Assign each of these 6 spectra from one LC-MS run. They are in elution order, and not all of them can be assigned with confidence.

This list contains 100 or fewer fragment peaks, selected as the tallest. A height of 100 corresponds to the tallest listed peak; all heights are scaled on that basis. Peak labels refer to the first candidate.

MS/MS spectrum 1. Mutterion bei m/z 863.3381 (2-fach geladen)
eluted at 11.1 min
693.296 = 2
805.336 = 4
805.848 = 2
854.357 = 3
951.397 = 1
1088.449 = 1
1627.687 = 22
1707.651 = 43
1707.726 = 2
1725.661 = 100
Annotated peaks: 1725.661 is precursor; 951.397 is y9; 1088.449 is y10
Sequences that fit: {"ELNS(+79.97)NHDGADETSEK": 0.60}

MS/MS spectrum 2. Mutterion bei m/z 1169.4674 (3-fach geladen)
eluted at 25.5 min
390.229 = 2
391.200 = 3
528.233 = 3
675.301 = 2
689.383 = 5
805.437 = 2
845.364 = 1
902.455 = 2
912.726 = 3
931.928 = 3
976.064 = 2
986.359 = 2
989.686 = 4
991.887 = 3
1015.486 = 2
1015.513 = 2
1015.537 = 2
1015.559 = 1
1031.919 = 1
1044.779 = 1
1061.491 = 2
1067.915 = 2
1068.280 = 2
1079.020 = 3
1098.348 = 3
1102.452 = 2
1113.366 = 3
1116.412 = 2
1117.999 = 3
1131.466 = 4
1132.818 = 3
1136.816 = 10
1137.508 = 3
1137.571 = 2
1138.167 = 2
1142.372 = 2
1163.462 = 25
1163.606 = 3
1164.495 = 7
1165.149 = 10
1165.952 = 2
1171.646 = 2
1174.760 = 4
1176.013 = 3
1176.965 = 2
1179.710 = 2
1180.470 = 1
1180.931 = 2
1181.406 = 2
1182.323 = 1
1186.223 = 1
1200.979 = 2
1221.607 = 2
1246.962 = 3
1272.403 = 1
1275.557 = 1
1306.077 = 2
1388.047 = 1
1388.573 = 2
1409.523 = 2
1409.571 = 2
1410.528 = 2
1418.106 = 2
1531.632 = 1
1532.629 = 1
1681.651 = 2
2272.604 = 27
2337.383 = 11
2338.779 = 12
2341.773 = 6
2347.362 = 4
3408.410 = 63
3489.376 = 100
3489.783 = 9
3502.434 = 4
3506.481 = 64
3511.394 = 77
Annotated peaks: 1163.462 is precursor-H2O³⁺; 1136.816 is precursor-H3PO4³⁺; 689.383 is y6; 931.928 is y16²⁺; 1117.999 is y19²⁺; 1180.931 is b20²⁺; 1409.523 is b24²⁺; 1116.412 is b19²⁺; 1015.513 is y9; 1531.632 is y26²⁺; 1272.403 is b11
Sequences that fit: {"EGEET(+79.97)EGSEEDDKENDKTEEMPNDSVLENK": 0.40, "EGEETEGS(+79.97)EEDDKENDKTEEMPNDSVLENK": 0.20}

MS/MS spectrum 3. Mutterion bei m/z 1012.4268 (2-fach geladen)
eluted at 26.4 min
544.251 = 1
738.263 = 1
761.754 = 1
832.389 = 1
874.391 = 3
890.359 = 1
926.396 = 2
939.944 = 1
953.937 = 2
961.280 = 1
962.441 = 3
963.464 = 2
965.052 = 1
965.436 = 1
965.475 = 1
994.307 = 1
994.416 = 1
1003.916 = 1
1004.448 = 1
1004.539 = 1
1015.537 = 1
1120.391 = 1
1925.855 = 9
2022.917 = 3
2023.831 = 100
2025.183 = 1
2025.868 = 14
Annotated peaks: 2023.831 is precursor; 890.359 is y15²⁺; 1003.916 is precursor-NH3²⁺
Sequences that fit: {"MITNSLNHDS(+79.97)PPST(+79.97)PPR": 0.15, "MITNSLNHDS(+79.97)PPS(+79.97)TPPR": 0.10, "MITNS(+79.97)LNHDS(+79.97)PPSTPPR": 0.10, "MIT(+79.97)NSLNHDS(+79.97)PPSTPPR": 0.05}

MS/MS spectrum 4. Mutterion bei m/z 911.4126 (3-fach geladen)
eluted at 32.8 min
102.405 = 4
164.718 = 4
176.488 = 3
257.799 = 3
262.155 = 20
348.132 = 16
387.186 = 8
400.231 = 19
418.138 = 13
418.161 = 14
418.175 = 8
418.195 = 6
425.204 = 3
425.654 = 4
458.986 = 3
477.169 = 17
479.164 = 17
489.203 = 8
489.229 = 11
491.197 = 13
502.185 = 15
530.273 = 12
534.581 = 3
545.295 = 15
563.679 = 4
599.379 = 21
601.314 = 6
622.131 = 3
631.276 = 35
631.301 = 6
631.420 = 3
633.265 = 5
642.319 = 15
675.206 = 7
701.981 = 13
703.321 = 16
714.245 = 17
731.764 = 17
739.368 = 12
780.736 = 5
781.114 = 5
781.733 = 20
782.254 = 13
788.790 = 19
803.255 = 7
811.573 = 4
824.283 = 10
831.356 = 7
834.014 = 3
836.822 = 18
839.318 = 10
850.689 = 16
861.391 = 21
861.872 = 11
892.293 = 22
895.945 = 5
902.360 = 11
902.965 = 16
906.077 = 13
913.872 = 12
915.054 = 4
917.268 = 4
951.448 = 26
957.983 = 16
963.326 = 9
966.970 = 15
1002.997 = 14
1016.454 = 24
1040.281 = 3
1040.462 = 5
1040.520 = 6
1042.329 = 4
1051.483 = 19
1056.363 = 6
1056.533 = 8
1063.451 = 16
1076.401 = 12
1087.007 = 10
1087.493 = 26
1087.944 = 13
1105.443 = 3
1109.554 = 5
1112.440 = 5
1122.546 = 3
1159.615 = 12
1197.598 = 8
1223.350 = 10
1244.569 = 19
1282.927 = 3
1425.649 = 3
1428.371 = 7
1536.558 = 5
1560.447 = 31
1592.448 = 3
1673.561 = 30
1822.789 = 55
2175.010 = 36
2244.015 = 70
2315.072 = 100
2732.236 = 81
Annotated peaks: 2315.072 is y22; 2732.236 is precursor; 2244.015 is y21; 631.276 is b6; 951.448 is y17²⁺; 1244.569 is b24-H3PO4²⁺; 1051.483 is y19²⁺; 966.970 is y18-H3PO4²⁺; 418.161 is b3; 1087.007 is y20²⁺; 1056.533 is y9-H2O; 489.203 is b4; 831.356 is b8; 425.204 is b4-CH4SO
Sequences that fit: {"(+42.01)-M(+15.99)DLAAAAEPGAGS(+79.97)QHLEVRDEVAEK": 0.90}
Cleavages seen: 5 of 24

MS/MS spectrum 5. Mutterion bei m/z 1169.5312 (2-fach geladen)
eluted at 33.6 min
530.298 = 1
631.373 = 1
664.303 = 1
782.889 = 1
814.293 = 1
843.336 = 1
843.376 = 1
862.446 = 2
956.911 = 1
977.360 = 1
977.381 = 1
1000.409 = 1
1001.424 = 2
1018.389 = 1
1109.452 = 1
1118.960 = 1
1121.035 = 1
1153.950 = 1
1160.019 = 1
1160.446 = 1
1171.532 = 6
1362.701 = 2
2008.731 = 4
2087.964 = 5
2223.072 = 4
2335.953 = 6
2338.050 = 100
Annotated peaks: 2338.050 is precursor; 2087.964 is y19; 977.360 is b8
Sequences that fit: {"YSPTSPTY(+79.97)SPTSPVYTPTSPK": 0.20, "YSPTS(+79.97)PTYSPTSPVYTPTSPK": 0.10, "YSPTSPTYSPTSPVYTPTS(+79.97)PK": 0.10}

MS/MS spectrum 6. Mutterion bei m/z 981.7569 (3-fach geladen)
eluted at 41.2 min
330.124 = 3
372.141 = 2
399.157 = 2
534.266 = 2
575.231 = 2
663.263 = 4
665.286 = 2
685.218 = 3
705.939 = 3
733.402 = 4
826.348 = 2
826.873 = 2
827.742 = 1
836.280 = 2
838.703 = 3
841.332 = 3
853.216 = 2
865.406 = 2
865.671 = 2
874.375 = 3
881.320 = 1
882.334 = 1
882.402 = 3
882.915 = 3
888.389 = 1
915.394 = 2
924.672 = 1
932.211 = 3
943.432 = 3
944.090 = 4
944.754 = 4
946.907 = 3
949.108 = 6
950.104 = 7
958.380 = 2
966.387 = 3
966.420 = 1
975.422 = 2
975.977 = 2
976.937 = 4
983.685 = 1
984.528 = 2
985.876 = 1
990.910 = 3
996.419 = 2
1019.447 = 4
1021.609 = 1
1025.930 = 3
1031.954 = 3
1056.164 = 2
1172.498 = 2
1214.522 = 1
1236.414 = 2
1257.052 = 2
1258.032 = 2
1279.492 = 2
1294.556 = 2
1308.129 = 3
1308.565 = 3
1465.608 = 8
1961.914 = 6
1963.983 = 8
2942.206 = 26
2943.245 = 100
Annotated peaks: 2943.245 is precursor; 949.108 is precursor-H3PO4³⁺; 1019.447 is y9-H2O; 946.907 is y16²⁺; 330.124 is b3; 882.402 is y15²⁺; 1031.954 is y18²⁺; 685.218 is b6; 534.266 is y10-H3PO4²⁺; 1257.052 is y22²⁺; 975.422 is y17²⁺; 665.286 is y5; 966.420 is y17-H2O²⁺; 881.320 is b8
Sequences that fit: {"AEETSS(+79.97)PVIGELWSPDQTAEAS(+79.97)HVSR": 0.30, "AEETSS(+79.97)PVIGELWSPDQTAEASHVS(+79.97)R": 0.25, "AEETS(+79.97)SPVIGELWSPDQTAEAS(+79.97)HVSR": 0.10, "AEETS(+79.97)SPVIGELWSPDQTAEASHVS(+79.97)R": 0.10}

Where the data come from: The sample comes from Homo sapiens. The sample: strain: HEK293T; material: cell lysate; extract: TiO2 phosphopeptide enrichment; genotype: GFP only (control). The protein sample was treated with trypsin for digestion.